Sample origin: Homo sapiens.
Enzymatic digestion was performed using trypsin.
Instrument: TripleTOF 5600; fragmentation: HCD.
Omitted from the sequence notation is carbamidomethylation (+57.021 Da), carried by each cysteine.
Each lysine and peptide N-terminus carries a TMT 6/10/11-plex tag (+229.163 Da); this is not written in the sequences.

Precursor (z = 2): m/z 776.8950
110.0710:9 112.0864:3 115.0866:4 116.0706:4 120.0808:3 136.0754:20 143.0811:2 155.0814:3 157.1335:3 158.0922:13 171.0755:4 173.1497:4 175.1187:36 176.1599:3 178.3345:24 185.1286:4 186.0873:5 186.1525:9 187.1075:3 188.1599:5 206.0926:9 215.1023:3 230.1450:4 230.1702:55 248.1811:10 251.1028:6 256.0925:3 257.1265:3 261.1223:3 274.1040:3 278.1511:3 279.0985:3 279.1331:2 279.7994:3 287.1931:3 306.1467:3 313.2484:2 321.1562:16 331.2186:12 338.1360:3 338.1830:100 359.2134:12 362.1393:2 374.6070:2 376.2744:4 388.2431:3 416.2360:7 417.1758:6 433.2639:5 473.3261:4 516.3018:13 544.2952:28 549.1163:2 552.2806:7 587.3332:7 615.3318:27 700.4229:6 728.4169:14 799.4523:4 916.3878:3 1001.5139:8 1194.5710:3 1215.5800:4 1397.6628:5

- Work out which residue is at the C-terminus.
  Arginine (R)

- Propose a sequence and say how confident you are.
  1. EGQALASDVDYR, probability 99%

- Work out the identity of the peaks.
  175.1187 → y1
338.1830 → y2
552.2806 → y4
1194.5710 → y11
359.2134 → b1
416.2360 → b2
544.2952 → b3
615.3318 → b4
728.4169 → b5
799.4523 → b6
1001.5139 → b8
158.0922 → y1-NH3
321.1562 → y2-NH3
331.2186 → a1
388.2431 → a2
516.3018 → a3
587.3332 → a4
700.4229 → a5
157.1335 → internal-AL-CO
185.1286 → internal-AL
186.0873 → internal-GQ
187.1075 → internal-DV-CO
215.1023 → internal-DV
251.1028 → internal-DY-CO
256.0925 → internal-ASD-H2O
257.1265 → internal-GQA
274.1040 → internal-ASD
279.0985 → internal-DY
112.0864 → imm(R-NH3)
136.0754 → imm(Y)
230.1702 → intact tag

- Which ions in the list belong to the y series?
  y1, y2, y4 and y11.

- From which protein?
  Nebulin (NEB, P20929), residues 4558 to 4569.

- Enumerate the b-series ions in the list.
  b1, b2, b3, b4, b5, b6 and b8.